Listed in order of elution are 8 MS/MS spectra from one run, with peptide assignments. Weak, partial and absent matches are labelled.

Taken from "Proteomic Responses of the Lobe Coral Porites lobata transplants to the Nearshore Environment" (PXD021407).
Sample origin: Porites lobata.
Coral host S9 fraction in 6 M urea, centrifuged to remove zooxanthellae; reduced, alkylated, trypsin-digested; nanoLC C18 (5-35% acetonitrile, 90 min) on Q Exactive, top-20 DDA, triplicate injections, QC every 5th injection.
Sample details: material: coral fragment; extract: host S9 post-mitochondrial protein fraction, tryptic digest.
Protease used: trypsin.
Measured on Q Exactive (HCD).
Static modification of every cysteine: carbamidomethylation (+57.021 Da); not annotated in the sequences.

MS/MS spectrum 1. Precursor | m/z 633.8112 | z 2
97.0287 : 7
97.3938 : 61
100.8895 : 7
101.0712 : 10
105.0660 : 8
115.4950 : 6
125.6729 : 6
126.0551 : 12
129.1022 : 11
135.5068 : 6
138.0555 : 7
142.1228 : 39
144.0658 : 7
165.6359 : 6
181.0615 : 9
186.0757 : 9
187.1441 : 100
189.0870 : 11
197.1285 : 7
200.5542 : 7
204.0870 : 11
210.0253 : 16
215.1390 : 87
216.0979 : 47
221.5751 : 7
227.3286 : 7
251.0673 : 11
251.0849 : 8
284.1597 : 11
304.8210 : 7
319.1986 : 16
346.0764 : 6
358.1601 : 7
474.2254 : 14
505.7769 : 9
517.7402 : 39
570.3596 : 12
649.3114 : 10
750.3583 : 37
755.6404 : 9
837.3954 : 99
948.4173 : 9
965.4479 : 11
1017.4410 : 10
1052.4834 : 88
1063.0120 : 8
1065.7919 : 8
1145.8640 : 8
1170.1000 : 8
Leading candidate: ITSQSTNSETAK
Reliability: very likely, 90%
Other contenders: none close
Bond coverage: 6 of 11 | From protein: Dedicator of cytokinesis protein 11 (PLOB_00013796, A0ABN8NHA2) | Taxon: Porites lobata | Observed mass: 1265.608 Da
Assigned peaks: 101.0712 Q immonium, 129.1022 y1-H2O, 187.1441 a2, 189.0870 int(TS), 197.1285 b2-H2O, 215.1390 b2, 216.0979 int(SQ), 284.1597 b3-H2O, 319.1986 y3, 474.2254 y9-H2O 2+, 517.7402 y10-H2O 2+, 649.3114 y6, 750.3583 y7, 837.3954 y8, 948.4173 b9, 965.4479 y9, 1052.4834 y10

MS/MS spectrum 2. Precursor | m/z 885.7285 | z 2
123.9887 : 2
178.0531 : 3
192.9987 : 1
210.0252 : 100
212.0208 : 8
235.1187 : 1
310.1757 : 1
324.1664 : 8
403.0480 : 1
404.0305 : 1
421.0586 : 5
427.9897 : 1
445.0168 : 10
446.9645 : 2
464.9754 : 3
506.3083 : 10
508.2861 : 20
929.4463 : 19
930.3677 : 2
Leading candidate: not identified
Observed mass: 1769.442 Da

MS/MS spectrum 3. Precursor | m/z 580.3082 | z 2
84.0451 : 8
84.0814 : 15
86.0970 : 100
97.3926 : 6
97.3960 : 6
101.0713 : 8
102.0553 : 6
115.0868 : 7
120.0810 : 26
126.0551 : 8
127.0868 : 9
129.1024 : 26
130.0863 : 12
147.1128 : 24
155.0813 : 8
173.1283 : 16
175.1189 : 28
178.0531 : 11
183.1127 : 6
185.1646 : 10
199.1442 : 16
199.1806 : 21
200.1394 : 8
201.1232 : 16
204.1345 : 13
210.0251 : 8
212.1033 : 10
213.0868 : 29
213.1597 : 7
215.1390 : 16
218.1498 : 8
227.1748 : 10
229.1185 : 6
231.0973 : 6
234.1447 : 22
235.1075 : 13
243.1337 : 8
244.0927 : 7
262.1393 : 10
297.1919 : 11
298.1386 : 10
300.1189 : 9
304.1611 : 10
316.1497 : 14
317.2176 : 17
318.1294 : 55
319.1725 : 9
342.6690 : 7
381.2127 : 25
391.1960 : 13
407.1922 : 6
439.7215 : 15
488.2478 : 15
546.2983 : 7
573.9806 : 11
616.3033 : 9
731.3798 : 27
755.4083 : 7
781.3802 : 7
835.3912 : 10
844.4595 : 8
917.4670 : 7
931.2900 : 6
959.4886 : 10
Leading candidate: LSDLGQQVGSR
Reliability: very likely, 90%
Other contenders: none close
Bond coverage: 6 of 10 | From protein: Trafficking protein particle complex subunit 5 (PLOB_00037666, A0ABN8P693) | Taxon: Porites lobata | Observed mass: 1158.602 Da
Assigned peaks: 84.0451 Q-NH3 immonium, 86.0970 L/I immonium, 101.0713 Q immonium, 173.1283 a2, 175.1189 y1, 183.1127 b2-H2O, 201.1232 b2, 298.1386 b3-H2O, 316.1497 b3, 319.1725 y3, 546.2983 y5, 731.3798 y7, 844.4595 y8, 959.4886 y9

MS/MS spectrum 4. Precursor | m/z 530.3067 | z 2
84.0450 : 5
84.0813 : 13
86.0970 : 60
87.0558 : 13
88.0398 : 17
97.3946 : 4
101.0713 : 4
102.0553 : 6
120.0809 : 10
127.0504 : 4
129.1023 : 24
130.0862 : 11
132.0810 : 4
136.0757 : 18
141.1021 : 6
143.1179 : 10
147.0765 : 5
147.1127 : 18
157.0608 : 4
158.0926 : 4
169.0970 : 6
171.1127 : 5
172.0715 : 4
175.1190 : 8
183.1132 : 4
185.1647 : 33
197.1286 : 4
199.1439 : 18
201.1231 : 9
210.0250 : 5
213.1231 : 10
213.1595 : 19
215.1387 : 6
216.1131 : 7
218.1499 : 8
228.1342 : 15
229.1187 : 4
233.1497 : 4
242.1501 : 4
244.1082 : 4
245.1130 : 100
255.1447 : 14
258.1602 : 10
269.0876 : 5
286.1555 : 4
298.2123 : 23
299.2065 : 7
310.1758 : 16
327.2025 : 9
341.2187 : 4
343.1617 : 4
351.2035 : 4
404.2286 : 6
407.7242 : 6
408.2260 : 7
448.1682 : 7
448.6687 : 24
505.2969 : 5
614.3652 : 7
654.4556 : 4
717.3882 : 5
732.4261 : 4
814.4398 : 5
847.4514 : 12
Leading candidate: VLDNIATVSK
Reliability: likely, 70%
Other contenders: none close
Observed mass: 1058.599 Da
Assigned peaks: 84.0813 K-NH3 immonium, 86.0970 L/I immonium, 87.0558 N immonium, 88.0398 D immonium, 129.1023 y1-H2O, 130.0862 y1-NH3, 147.1127 y1, 185.1647 a2, 213.1595 b2, 310.1758 b3-H2O, 343.1617 int(LDN), 505.2969 y5, 732.4261 y7, 847.4514 y8

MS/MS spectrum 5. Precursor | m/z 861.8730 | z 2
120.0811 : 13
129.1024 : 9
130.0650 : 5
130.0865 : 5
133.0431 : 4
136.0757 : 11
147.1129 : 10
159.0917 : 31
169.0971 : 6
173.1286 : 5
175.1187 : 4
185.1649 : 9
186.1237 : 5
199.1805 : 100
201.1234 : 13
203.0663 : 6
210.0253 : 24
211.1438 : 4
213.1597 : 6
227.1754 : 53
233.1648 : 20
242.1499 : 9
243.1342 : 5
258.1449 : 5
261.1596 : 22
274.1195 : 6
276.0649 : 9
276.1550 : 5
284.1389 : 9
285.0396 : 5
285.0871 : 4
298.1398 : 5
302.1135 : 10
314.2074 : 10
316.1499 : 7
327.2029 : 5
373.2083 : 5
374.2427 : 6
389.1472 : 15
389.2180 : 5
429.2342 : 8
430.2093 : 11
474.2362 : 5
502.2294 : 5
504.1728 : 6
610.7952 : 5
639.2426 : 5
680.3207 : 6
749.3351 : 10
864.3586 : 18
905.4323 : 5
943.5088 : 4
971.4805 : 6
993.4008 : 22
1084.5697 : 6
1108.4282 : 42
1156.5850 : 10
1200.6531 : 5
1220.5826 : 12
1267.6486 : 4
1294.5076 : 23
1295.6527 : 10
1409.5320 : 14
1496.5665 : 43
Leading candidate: no confident match
Observed mass: 1721.731 Da

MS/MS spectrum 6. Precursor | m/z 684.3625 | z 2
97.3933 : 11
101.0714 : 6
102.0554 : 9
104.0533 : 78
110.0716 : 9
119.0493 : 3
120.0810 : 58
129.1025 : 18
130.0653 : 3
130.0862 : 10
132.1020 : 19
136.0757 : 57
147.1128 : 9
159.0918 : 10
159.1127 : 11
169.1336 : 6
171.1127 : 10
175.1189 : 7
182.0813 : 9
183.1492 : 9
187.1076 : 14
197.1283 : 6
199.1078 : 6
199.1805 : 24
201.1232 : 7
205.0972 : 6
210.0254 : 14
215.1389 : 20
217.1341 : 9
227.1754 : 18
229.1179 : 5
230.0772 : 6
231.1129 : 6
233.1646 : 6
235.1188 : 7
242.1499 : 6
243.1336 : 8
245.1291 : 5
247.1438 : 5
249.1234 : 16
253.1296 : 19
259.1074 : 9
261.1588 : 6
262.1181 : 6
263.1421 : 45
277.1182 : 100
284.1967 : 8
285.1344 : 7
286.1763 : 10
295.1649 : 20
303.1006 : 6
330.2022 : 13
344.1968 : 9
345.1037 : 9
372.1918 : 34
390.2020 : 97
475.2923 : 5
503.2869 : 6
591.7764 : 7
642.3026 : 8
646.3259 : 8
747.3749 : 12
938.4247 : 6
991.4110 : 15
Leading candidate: unidentified
Observed mass: 1366.710 Da

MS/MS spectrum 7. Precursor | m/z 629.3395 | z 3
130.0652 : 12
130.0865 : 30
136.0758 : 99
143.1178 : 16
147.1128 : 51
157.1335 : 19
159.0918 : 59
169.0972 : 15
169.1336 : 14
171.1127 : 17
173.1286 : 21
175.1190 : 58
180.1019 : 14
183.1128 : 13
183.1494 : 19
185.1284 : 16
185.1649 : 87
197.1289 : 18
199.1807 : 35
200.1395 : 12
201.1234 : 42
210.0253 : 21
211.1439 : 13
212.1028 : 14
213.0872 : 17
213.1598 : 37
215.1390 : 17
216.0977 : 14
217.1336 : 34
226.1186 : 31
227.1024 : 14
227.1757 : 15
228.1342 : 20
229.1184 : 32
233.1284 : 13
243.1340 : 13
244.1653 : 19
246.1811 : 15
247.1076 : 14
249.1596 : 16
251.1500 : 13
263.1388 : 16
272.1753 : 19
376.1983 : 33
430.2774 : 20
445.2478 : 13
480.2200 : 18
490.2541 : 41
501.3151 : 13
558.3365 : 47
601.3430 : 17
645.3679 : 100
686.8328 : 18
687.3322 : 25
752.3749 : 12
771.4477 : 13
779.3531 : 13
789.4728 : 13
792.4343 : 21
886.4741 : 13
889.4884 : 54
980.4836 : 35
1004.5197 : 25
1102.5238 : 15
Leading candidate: QYILHNIDPFSGAAAIR
Reliability: very likely, 90%
Other contenders: none close
Bond coverage: 8 of 16 | From protein: Sulfatase N-terminal domain-containing protein (PLOB_00043417, A0ABN8PGX6) | Taxon: Porites lobata | Observed mass: 1884.997 Da
Assigned peaks: 136.0758 Y immonium, 175.1190 y1, 216.0977 int(SGA), 376.1983 b6-H2O 2+, 430.2774 y4, 445.2478 y9 2+, 480.2200 int(HNID), 490.2541 b8-H2O 2+, 501.3151 y5, 558.3365 y6, 645.3679 y7, 752.3749 b6-NH3, 792.4343 y8, 889.4884 y9, 980.4836 b8-NH3, 1004.5197 y10

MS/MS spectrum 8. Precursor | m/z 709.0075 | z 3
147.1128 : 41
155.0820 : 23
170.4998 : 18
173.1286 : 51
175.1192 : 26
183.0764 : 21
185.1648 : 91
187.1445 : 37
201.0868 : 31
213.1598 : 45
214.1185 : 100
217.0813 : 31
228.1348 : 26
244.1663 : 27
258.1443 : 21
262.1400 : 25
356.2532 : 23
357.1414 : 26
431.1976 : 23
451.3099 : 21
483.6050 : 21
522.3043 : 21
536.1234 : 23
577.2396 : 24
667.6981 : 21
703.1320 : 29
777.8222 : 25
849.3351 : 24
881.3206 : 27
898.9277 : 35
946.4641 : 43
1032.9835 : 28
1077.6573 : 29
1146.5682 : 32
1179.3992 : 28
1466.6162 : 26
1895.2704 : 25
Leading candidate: no peptide assigned
Observed mass: 2124.001 Da